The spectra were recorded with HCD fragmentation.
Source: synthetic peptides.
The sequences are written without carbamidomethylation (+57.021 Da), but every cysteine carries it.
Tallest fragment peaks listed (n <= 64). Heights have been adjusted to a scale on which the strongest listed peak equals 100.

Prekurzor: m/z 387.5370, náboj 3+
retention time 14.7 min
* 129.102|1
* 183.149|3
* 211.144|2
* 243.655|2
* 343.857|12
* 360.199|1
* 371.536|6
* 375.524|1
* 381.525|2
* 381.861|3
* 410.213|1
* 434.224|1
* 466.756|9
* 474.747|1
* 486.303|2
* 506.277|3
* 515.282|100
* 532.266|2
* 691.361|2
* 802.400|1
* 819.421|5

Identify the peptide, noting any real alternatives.
1. MPIQEKEASK, 99%

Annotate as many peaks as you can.
mz,ion
129.102,y1-H2O
183.149,int PI-CO
211.144,int PI
343.857,y9^3
381.861,p-NH3^3
410.213,y7^2
434.224,y4
466.756,y8^2
506.277,y9-H2O^2
515.282,y9^2
691.361,y6
802.400,y7-NH3
819.421,y7